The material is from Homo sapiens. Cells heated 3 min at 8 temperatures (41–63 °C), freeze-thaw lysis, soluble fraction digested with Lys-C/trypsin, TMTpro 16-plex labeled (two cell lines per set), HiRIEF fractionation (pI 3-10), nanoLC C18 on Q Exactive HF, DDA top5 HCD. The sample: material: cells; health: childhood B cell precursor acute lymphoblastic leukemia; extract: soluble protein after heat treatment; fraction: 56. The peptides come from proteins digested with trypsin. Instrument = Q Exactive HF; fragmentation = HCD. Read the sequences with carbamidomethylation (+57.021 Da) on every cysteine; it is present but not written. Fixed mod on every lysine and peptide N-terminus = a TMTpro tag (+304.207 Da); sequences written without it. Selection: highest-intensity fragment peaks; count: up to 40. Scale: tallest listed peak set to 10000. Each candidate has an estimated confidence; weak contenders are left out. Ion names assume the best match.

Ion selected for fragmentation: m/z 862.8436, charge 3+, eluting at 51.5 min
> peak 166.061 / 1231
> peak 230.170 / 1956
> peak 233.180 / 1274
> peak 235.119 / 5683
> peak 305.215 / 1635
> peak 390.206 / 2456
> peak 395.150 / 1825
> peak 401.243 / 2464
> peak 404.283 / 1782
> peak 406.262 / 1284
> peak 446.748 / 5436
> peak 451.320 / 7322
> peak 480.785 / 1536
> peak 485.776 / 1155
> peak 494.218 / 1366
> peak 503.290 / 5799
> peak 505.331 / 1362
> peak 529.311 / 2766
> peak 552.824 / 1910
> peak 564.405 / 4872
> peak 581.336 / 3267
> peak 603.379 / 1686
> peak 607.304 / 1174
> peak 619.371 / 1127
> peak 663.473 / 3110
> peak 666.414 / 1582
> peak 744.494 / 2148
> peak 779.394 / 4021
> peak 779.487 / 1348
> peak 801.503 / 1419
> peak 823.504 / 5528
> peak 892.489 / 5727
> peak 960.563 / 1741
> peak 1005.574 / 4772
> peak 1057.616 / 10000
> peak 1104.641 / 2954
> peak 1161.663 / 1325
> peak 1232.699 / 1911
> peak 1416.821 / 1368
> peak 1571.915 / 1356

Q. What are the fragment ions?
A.
451.320,y1
564.405,y2
663.473,y3
823.504,y4
960.563,y5
480.785,y5++
1057.616,y6
529.311,y6++
406.262,b1
505.331,b2
619.371,b3
892.489,b5
1005.574,b6
1104.641,b7
1161.663,b8
1232.699,b9
1416.821,b11
235.119,PH internal
395.150,PHC internal
494.218,PHCV internal
607.304,PHCVL internal
305.215,tag ion

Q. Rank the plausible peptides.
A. TVNCLLVGAIAIPHCVLK (99%)

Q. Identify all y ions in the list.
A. y1, y2, y3, y4, y5 and y6.

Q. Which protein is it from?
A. Polynucleotide 5'-hydroxyl-kinase NOL9 (NOL9, Q5SY16), residues 634 to 651.